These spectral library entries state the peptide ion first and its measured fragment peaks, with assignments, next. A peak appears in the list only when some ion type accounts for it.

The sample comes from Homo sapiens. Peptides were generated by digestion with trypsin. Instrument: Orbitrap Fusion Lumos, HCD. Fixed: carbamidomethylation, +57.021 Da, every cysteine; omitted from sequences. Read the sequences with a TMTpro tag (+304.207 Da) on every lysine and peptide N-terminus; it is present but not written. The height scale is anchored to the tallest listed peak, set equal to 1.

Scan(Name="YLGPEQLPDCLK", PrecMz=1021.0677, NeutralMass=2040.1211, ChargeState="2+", MZ=[305.214, 355.160, 440.282, 451.319, 468.277, 553.367, 564.404, 581.361, 638.383, 724.434, 836.483, 839.460, 864.477, 936.513, 964.542, 992.536, 1012.061, 1049.597, 1077.626, 1105.620, 1160.629, 1177.655, 1317.700, 1403.751, 1460.773, 1573.856, 1590.815], int=[0.141, 0.042, 0.146, 0.353, 0.522, 0.044, 0.068, 0.356, 0.270, 0.269, 0.033, 0.041, 0.135, 1.000, 0.060, 0.387, 0.061, 0.178, 0.079, 0.449, 0.040, 0.061, 0.096, 0.126, 0.205, 0.106, 0.039], label=["cleaved tag", "internal PEQ", "a1", "y1", "b1", "a2", "y2", "b2", "b3", "y3", "a5", "y4", "b5", "y5", "a6", "b6", "precursor-18^2", "y6", "a7", "b7", "y7-17", "y7", "b9", "y9", "y10", "y11", "b11"])
How sure: 0.99

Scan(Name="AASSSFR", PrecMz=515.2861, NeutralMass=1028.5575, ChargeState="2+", MZ=[120.081, 158.092, 175.119, 305.161, 305.214, 376.251, 447.287, 496.248, 506.281, 534.321, 603.342, 621.353, 654.321, 690.375, 708.385, 827.457, 855.453], int=[0.480, 0.234, 1.000, 0.292, 0.336, 0.407, 0.162, 0.161, 0.566, 0.426, 0.207, 0.452, 0.212, 0.352, 0.764, 0.191, 0.506], label=["immonium F", "y1-17", "y1", "y2-17", "cleaved tag", "b1", "b2", "y4", "precursor-18^2", "b3", "b4-18", "b4", "y6", "b5-18", "b5", "a6", "b6"])
How sure: 0.98

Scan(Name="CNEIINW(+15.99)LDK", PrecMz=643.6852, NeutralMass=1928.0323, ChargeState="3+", MZ=[228.134, 244.092, 305.214, 317.124, 430.208, 432.250, 451.319, 465.244, 566.346, 579.287, 679.430, 680.335, 708.330, 793.419, 821.413, 863.493, 881.503, 906.503, 934.497, 977.536, 978.521, 995.546, 1048.540, 1108.629], int=[0.055, 0.034, 0.073, 0.098, 0.041, 0.203, 0.550, 0.101, 0.959, 0.159, 0.417, 0.074, 1.000, 0.108, 0.947, 0.203, 0.045, 0.031, 0.376, 0.038, 0.040, 0.157, 0.158, 0.038], label=["internal IN", "internal NE", "cleaved tag", "internal NW(+15.99)", "internal INW(+15.99)", "y4-18^2", "y1", "b1", "y2", "b2", "y3", "a3", "b3", "a4", "b4", "y4-18", "y4", "a5", "b5", "y5-18", "y5-17", "y5", "b6", "y6"])
How sure: 0.90